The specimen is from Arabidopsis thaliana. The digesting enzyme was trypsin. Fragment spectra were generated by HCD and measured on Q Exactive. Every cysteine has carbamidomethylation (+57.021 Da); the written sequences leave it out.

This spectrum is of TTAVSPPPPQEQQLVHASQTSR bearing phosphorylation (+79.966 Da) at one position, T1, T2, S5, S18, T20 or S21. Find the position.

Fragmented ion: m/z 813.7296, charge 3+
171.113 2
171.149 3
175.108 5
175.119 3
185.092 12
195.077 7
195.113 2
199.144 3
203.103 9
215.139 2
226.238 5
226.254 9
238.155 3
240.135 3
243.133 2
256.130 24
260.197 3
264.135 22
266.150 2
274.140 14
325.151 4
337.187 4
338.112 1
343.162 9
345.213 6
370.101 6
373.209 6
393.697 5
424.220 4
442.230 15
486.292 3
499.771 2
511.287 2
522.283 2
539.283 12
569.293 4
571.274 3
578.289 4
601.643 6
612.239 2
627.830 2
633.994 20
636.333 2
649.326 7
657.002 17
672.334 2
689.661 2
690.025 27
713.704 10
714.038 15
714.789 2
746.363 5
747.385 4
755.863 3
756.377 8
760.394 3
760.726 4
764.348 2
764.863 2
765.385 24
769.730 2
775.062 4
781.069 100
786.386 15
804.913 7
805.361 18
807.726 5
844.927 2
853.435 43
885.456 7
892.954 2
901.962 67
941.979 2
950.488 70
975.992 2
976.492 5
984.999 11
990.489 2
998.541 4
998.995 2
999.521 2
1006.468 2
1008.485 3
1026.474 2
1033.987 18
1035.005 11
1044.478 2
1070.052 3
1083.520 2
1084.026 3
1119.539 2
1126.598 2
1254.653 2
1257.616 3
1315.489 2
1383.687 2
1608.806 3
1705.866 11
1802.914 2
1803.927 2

It sits on S5: TTAVS(+79.97)PPPPQEQQLVHASQTSR. The signal assigned to b2 at 203.103, b3 at 274.140 and y18(2+) at 1033.987 is compatible with S5 and not with T2. The assignment to S5 agrees with b2 at 203.103, b3 at 274.140 and y18(2+) at 1033.987, while the assignment to T1 does not. The assignment to S5 agrees with y15(2+) at 853.435, y16(2+) at 901.962 and y17(2+) at 950.488, while the assignment to S18 does not.

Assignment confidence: firm
Assignments:
781.069  prec-H3PO4(3+)
950.488  y17(2+)
901.962  y16(2+)
853.435  y15(2+)
256.130  b3-H2O
1033.987  y18(2+)
442.230  b5-H3PO4
786.386  y7
274.140  b3
539.283  b6-H3PO4
185.092  b2-H2O
984.999  y18-H3PO4(2+)
1705.866  y15
203.103  b2
756.377  y13(2+)
804.913  y14(2+)
885.456  y8
649.326  y6
373.209  b4
345.213  a4
746.363  y20(3+)
175.108  a2
393.697  y7(2+)
807.726  prec-H2O(3+)
578.289  y5
998.541  y9
1084.026  y19(2+) iso1
175.119  y1
1070.052  y20-H3PO4(2+)
1608.806  y14
1803.927  y16 iso1
1254.653  y11
636.333  b7-H3PO4
892.954  y16-H2O(2+)
1126.598  y10
1383.687  y12
941.979  y17-NH3(2+)
844.927  y15-NH3(2+)
627.830  y11(2+)
1083.520  y19(2+)
171.113  internal-AV
195.113  internal-PP
499.771  y9(2+)
1802.914  y16
338.112  internal-AVS(+79.97)